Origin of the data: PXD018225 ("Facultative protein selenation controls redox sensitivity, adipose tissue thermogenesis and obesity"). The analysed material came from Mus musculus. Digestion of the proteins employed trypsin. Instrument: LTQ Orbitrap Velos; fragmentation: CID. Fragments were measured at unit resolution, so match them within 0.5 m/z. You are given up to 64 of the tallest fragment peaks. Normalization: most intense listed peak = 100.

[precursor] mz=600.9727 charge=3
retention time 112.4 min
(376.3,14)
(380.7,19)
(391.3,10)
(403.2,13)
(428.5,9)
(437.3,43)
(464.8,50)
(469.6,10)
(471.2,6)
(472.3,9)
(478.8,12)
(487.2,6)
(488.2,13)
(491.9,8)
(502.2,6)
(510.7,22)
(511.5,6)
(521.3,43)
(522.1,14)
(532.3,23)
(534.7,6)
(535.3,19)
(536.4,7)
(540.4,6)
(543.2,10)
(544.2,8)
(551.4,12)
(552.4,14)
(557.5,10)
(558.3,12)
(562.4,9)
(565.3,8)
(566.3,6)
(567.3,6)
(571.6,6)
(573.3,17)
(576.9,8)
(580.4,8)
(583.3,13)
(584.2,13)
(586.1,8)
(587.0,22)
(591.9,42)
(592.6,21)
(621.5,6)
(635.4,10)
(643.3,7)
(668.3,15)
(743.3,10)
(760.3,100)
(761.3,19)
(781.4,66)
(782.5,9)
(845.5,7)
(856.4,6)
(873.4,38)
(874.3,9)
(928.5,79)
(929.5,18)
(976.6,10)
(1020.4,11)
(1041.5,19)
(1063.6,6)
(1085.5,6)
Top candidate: (tmt)-LPC(nem)IFIC(nem)ENNR
Assignment confidence: high
Monoisotopic mass: 1799.8902 Da
Mass error: +3.4 ppm
Explained intensity: 58%
Protein match: Pyruvate dehydrogenase E1 component subunit alpha, somatic form, mitochondrial (Pdha1, P35486)
Position in protein: 216-226
Species: Mus musculus
Precursor neutral mass: 1799.896 Da
Residues whose order the peaks leave open: L1-C3, N9-R11
Ion assignments:
403.2: y_3+
532.3: y_4+
760.3: y_5+
380.7: y_5++
873.4: y_6+
437.3: y_6++
1020.4: y_7+
510.7: y_7++
668.3: b_3+
781.4: b_4+
928.5: b_5+
464.8: b_5++
1041.5: b_6+
521.3: b_6++
635.4: b_7++
743.3: y_5-NH3+
856.4: y_6-NH3+
761.3: y_5+ isotope
782.5: b_4+ isotope
874.3: y_6+ isotope
929.5: b_5+ isotope